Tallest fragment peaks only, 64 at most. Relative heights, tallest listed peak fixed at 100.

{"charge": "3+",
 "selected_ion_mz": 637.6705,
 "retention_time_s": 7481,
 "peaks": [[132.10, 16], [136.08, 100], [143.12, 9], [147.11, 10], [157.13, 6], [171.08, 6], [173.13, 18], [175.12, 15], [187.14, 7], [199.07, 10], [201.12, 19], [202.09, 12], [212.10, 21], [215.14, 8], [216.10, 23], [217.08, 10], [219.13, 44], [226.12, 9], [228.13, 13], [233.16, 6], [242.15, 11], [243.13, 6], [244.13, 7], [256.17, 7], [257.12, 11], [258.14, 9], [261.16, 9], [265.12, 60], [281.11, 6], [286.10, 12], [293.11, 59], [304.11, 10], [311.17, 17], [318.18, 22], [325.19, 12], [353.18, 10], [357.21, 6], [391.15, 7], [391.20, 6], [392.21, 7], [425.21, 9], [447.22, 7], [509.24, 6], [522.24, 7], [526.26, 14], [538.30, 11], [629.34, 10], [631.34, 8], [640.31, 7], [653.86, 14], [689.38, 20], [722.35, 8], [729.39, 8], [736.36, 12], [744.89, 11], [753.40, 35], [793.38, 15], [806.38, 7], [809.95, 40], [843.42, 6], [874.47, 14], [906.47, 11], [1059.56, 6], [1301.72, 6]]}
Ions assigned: no ion series assigned
Putative peptide: no confident match
Observed mass: 1909.990 Da

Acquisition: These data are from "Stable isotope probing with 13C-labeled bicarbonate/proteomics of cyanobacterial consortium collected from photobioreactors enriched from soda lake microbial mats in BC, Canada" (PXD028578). The biological material was derived from Phormidium sp. OSCR. Recorded for this sample: material: cell pellet; treatment: 13C-bicarbonate (2% 13C); setting: stirred photobioreactor, 16:8 h light:dark. The proteins had been digested by trypsin. MS2 spectra: HCD, acquired on Q Exactive.